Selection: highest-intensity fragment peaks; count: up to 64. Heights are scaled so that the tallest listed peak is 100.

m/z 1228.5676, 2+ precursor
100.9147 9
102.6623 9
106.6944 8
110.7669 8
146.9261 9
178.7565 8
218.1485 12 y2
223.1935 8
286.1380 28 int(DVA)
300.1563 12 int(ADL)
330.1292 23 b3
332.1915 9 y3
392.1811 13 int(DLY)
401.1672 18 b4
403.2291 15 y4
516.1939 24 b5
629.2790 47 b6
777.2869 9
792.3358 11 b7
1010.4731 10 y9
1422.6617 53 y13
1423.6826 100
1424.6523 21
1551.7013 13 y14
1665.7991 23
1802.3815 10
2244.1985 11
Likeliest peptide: DDVADLYLEPSEVSEDYIANAK [very high, 99%]
Calculated monoisotopic mass: 2455.1278 Da; Error: -2.9 ppm; Share of listed intensity explained: 55%; Species: Bacillus subtilis

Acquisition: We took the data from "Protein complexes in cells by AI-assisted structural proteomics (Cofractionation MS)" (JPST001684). The sample derives from Bacillus subtilis subsp. subtilis str. 168. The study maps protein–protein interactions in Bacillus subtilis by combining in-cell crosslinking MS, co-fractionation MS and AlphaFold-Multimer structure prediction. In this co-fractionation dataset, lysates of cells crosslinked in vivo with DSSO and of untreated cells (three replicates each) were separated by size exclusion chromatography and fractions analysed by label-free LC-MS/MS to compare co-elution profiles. Sample details: strain: 168. Proteins were proteolysed with trypsin. Measured on Q Exactive.